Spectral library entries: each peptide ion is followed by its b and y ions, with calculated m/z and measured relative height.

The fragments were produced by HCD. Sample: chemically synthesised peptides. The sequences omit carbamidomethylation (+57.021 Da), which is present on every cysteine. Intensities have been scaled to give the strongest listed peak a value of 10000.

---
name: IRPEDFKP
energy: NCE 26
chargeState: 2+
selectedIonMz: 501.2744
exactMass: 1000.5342
mzs: [116.071, 244.166, 270.192, 391.234, 443.743, 496.288, 611.315, 732.356, 758.383, 886.478]
intensities: [5723, 485, 1063, 2162, 1813, 358, 8447, 326, 10000, 8291]
assignment: ["y1", "y2", "b2", "y3", "b7^2", "b4", "b5", "y6", "b6", "b7"]

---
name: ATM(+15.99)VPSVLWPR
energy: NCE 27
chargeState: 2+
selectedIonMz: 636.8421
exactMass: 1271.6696
mzs: [173.092, 175.119, 272.172, 320.127, 419.196, 427.748, 458.251, 477.282, 516.249, 550.800, 571.335, 601.324, 603.281, 670.404, 702.349, 757.436, 815.433, 854.488, 953.557, 1001.512, 1100.592]
intensities: [116, 54, 674, 2668, 977, 523, 414, 64, 59, 162, 338, 101, 26, 108, 50, 303, 78, 10000, 1278, 71, 282]
assignment: ["b2", "y1", "y2", "b3", "b4", "y7^2", "y3", "y8^2", "b5", "y9^2", "y4", "y10^2", "b6", "y5", "b7", "y6", "b8", "y7", "y8", "b9", "y9"]

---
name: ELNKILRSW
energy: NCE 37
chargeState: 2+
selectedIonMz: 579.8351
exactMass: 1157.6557
mzs: [205.097, 243.140, 292.129, 356.224, 401.750, 448.230, 458.772, 477.790, 561.314, 598.356, 674.398, 802.493, 916.536]
intensities: [10000, 312, 323, 202, 127, 439, 142, 245, 1964, 183, 2147, 760, 1024]
assignment: ["y1", "b4^2", "y2", "b6^2", "y6^2", "y3", "y7^2", "b8^2", "y4", "b5", "y5", "y6", "y7"]

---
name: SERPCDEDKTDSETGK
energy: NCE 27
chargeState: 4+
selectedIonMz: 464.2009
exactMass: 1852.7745
mzs: [147.113, 187.095, 204.134, 217.082, 261.132, 305.182, 315.637, 318.645, 369.169, 373.183, 433.217, 434.225, 437.672, 445.182, 490.730, 494.540, 521.257, 546.574, 555.251, 559.233, 589.588, 609.756, 612.765, 630.266, 636.284, 667.270, 692.780, 710.786, 737.331, 741.307, 745.293, 775.307, 865.426, 874.336, 989.363]
intensities: [514, 764, 759, 1906, 113, 1769, 284, 128, 292, 1379, 553, 404, 208, 125, 1943, 1492, 1281, 10000, 929, 488, 6372, 159, 2150, 367, 1085, 752, 908, 476, 1531, 1039, 766, 177, 120, 158, 252]
assignment: ["y1", "b3^2", "y2", "b2", "y5^2", "y3", "b5^2", "y6^2", "y7^2", "b3", "y8^2", "y4", "b7^2", "b11^3", "y9^2", "y13^3", "y5", "y14^3", "y10^2", "b9^2", "y15^3", "b10^2", "y11^2", "b5", "y6", "b11^2", "y12^2", "b12^2", "y7", "y13^2", "b6", "b13^2", "y8", "b7", "b8"]

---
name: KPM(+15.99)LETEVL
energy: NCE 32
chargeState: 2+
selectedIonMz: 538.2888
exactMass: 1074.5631
mzs: [132.102, 226.155, 231.170, 308.162, 358.686, 373.190, 486.274, 615.317, 716.365, 845.407, 944.476]
intensities: [4155, 246, 1593, 62, 123, 191, 340, 1178, 1497, 10000, 2412]
assignment: ["y1", "b2", "y2", "b5^2", "b6^2", "b3", "b4", "b5", "b6", "b7", "b8"]

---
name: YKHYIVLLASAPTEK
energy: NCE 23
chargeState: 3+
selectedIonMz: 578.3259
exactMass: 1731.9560
mzs: [147.113, 292.166, 352.185, 353.190, 402.724, 408.727, 459.266, 465.269, 474.256, 515.808, 545.293, 551.326, 594.842, 630.361, 632.325, 703.362, 705.372, 721.406, 804.440, 816.446, 917.524, 929.530, 1030.608, 1101.646]
intensities: [206, 200, 967, 413, 1677, 1035, 5952, 457, 2783, 8506, 1858, 5303, 760, 891, 7920, 10000, 1243, 232, 1445, 4294, 2617, 1302, 667, 140]
assignment: ["y1", "b2", "y7^2", "b5^2", "b6^2", "y8^2", "b7^2", "y9^2", "y4", "b8^2", "y5", "b9^2", "b10^2", "b11^2", "y6", "y7", "b5", "y13^2", "b6", "y8", "b7", "y9", "b8", "b9"]

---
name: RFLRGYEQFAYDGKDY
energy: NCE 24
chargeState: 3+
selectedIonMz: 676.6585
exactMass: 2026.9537
mzs: [182.081, 297.108, 416.180, 425.203, 461.748, 482.225, 525.778, 597.251, 599.312, 634.830, 716.362, 760.315, 773.875, 802.386, 866.434, 923.947]
intensities: [2174, 2322, 538, 704, 608, 2964, 747, 2134, 1244, 4705, 7174, 548, 10000, 8494, 4090, 684]
assignment: ["y1", "y2", "y7^2", "y3", "b7^2", "y4", "b8^2", "y5", "b9^2", "b10^2", "b11^2", "y6", "b12^2", "b13^2", "b14^2", "b15^2"]

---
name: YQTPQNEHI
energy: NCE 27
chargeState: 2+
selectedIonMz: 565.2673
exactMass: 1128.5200
mzs: [269.161, 292.129, 369.182, 393.177, 419.706, 483.736, 499.720, 512.246, 640.305, 737.358, 838.405, 966.464]
intensities: [820, 8081, 1268, 2372, 656, 241, 235, 805, 550, 10000, 9644, 206]
assignment: ["y2", "b2", "y6^2", "b3", "y7^2", "y8^2", "b8^2", "y4", "y5", "y6", "y7", "y8"]

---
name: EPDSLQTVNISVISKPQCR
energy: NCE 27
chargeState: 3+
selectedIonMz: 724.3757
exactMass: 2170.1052
mzs: [175.119, 444.740, 537.790, 560.261, 651.353, 700.888, 751.411, 775.388, 806.433, 815.441, 854.959, 871.983, 888.472, 915.499, 973.012, 987.540, 1074.572]
intensities: [833, 526, 830, 2295, 2805, 2581, 6655, 1687, 1725, 10000, 671, 2064, 1231, 865, 417, 447, 1378]
assignment: ["y1", "y7^2", "y9^2", "y4", "y11^2", "y12^2", "y13^2", "y6", "b15^2", "y14^2", "b16^2", "y15^2", "y7", "y16^2", "y17^2", "y8", "y9"]

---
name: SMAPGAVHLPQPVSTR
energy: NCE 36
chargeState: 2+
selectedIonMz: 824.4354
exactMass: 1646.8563
mzs: [175.119, 219.080, 290.117, 515.228, 559.320, 679.881, 751.356, 784.431, 897.515, 1034.574, 1133.643, 1261.701, 1358.754]
intensities: [798, 2169, 337, 622, 1221, 536, 504, 10000, 2952, 3530, 738, 760, 931]
assignment: ["y1", "b2", "b3", "b6", "y5", "y13^2", "b8", "y7", "y8", "y9", "y10", "y12", "y13"]

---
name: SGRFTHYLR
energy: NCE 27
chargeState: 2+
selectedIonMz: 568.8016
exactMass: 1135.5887
mzs: [175.119, 288.203, 294.666, 301.162, 343.672, 418.724, 425.204, 448.230, 451.266, 481.746, 496.775, 525.286, 549.278, 588.325, 686.337, 689.373, 836.441, 849.400, 962.484]
intensities: [10000, 1156, 236, 2551, 714, 591, 2683, 538, 1324, 2184, 667, 432, 608, 1781, 2026, 1603, 3738, 2065, 7700]
assignment: ["y1", "y2", "y4^2", "b3", "b6^2", "y6^2", "b7^2", "b4", "y3", "b8^2", "y7^2", "y8^2", "b5", "y4", "b6", "y5", "y6", "b7", "b8"]

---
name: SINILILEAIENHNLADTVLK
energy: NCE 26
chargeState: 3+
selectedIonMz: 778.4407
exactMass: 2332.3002
mzs: [147.113, 201.123, 260.197, 315.166, 428.250, 541.334, 683.870, 719.388, 783.910, 840.452, 896.994, 953.536, 1010.078, 1010.563, 1067.099]
intensities: [563, 1578, 405, 3757, 2366, 689, 535, 650, 2937, 4753, 7129, 10000, 2343, 1479, 5791]
assignment: ["y1", "b2", "y2", "b3", "b4", "b5", "y12^2", "y13^2", "y14^2", "y15^2", "y16^2", "y17^2", "y18^2", "y9", "y19^2"]

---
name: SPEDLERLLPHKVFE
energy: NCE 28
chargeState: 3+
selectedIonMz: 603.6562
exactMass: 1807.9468
mzs: [148.060, 185.092, 295.129, 314.135, 330.179, 378.706, 394.197, 414.198, 429.162, 435.248, 470.740, 522.292, 527.282, 569.840, 575.809, 634.362, 644.338, 659.351, 671.288, 690.904, 708.386, 748.417, 756.404, 757.920, 812.938, 827.389, 831.454, 861.465, 869.488, 940.473, 1053.557]
intensities: [2579, 3625, 3526, 1086, 126, 6135, 225, 3238, 873, 394, 6288, 1483, 4058, 687, 379, 1125, 497, 902, 152, 1703, 2118, 4363, 10000, 2609, 7636, 701, 1059, 1240, 1012, 2473, 1722]
assignment: ["y1", "b2", "y2", "b3", "y5^2", "y6^2", "y3", "b7^2", "b4", "y7^2", "b8^2", "y4", "b9^2", "y9^2", "b10^2", "y10^2", "b11^2", "y5", "b6", "y11^2", "b12^2", "y12^2", "y6", "b13^2", "y13^2", "b7", "b14^2", "y14^2", "y7", "b8", "b9"]

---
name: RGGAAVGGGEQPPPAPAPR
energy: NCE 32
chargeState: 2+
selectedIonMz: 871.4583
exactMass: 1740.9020
mzs: [175.119, 272.172, 440.262, 512.294, 519.260, 567.786, 608.352, 651.831, 683.358, 705.404, 784.402, 802.457, 812.401, 930.516, 940.460, 1037.512, 1173.601, 1230.623, 1231.618, 1302.655, 1329.691, 1400.728, 1470.745, 1471.765, 1585.808]
intensities: [1254, 2351, 3398, 731, 1313, 538, 779, 575, 764, 1072, 1132, 8096, 6152, 4321, 10000, 1332, 1237, 2445, 616, 3364, 704, 823, 1823, 1425, 2207]
assignment: ["y1", "y2", "y4", "b6", "b12^2", "b13^2", "y6", "b15^2", "b9", "y7", "b18^2", "y8", "b10", "y9", "b11", "b12", "y12", "y13", "b14", "b15", "y14", "y15", "b17", "y16", "y18"]